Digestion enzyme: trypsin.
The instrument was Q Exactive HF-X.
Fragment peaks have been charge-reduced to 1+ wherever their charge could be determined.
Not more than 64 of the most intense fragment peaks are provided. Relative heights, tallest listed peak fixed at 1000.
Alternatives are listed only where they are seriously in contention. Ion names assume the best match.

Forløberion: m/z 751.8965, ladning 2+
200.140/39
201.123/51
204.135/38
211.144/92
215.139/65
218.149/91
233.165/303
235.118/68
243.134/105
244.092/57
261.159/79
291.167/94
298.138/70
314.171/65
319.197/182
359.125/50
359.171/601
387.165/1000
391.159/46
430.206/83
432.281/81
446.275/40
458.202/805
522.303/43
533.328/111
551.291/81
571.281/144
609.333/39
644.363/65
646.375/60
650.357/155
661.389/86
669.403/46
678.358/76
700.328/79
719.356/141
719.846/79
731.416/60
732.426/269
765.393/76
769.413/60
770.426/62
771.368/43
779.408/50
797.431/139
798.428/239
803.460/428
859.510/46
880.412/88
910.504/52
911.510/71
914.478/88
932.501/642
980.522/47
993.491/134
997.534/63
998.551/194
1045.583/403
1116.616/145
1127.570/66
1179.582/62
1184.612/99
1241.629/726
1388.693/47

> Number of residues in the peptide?
15 residues long.

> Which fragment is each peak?
218.149 = y2 +AK; 319.197 = y3 +T; 432.281 = y4 +L; 533.328 = y5 +T; 661.389 = y6 +Q; 732.426 = y7 +A; 803.460 = y8 +A; 932.501 = y9 +E; 1045.583 = y10 +L; 1116.616 = y11 +A; 387.165 = b4; 458.202 = b5 +A; 571.281 = b6 +L; 700.328 = b7 +E; 771.368 = b8 +A; 200.140 = y2-H2O; 201.123 = y2-NH3; 644.363 = y6-NH3; 359.171 = a4; 430.206 = a5; 215.139 = TL internal; 243.134 = LE internal; 314.171 = ALE internal

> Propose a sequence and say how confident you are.
(-17.03)-QGAFALEAAQTLTAK
Confidence in the match: confident, 99%